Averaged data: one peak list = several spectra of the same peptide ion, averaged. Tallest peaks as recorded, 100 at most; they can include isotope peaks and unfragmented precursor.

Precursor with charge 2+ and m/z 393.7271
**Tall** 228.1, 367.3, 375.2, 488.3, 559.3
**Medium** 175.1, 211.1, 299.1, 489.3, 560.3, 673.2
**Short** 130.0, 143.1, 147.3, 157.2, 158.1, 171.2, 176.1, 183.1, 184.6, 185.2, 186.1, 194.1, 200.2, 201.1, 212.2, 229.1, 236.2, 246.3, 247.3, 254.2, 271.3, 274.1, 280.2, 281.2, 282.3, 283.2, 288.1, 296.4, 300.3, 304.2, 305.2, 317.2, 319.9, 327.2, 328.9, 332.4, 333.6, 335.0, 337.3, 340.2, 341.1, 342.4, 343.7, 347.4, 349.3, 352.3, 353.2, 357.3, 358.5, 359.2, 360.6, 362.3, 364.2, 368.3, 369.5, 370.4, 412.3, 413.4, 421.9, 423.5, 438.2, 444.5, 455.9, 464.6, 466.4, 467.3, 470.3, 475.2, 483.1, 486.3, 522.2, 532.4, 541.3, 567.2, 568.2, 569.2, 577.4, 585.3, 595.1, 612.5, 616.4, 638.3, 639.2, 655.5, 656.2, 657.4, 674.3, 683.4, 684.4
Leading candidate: LNALAER (confidence 99%)
Mods: none
Elemental formula: C33H59N11O11
Protein: Chromosome partition protein MukB (mukB, P22523)
Position in protein: 674-680
Organism: Escherichia coli
Stretches of unproven order: none
What each peak is:
* 175.1 = y1+
* 200.2 = a2+
* 211.1 = b2-NH3+
* 228.1 = b2+
* 281.2 = b3-H2O+
* 299.1 = b3+
* 304.2 = y2+
* 337.3 = y6++
* 375.2 = y3+
* 412.3 = b4+
* 413.4 = b4+ isotope
* 488.3 = y4+
* 489.3 = y4+ isotope
* 559.3 = y5+
* 560.3 = y5+ isotope
* 673.2 = y6+
* 674.3 = y6+ isotope

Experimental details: Sample origin: Escherichia coli. MS2 fragmentation method: CID. Expect fragment mass errors of up to 0.5 m/z.